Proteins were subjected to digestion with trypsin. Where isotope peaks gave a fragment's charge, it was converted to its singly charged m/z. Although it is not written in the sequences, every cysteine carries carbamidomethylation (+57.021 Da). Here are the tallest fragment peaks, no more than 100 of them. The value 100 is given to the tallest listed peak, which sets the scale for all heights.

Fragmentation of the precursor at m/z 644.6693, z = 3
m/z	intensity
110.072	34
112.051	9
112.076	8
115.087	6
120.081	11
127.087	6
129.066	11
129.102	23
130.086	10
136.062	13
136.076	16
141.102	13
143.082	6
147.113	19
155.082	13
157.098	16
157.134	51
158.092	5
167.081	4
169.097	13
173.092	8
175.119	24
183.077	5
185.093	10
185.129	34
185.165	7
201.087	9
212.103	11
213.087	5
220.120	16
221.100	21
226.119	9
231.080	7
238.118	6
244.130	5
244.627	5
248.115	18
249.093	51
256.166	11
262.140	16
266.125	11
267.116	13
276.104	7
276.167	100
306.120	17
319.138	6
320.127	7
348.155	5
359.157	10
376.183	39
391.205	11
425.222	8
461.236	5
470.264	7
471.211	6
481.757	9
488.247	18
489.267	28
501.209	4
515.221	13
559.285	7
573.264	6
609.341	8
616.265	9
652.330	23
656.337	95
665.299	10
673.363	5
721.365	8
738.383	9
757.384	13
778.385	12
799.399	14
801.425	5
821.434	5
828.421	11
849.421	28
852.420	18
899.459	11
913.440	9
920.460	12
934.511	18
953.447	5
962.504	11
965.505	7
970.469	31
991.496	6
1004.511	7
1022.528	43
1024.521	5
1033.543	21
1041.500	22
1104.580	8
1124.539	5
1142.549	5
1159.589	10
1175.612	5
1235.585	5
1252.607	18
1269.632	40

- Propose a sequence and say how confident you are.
  ALAEAQHQLAAATPAPDTR - confident

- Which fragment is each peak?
  imm. H: 110.072
a2: 157.134
y1-NH3: 158.092
y1: 175.119
b2: 185.129
internal AAT-H2O: 226.119
internal AAT: 244.130
y4^2+: 244.627
b3: 256.166
y2: 276.167
b9^2+: 481.757
y4: 488.247
y5: 559.285
y6: 656.337
b7: 721.365
y7: 757.384
y8: 828.421
b8: 849.421
y9: 899.459
a9: 934.511
b9: 962.504
b10: 1033.543
b11: 1104.580
b12: 1175.612

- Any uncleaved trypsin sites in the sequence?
  None present.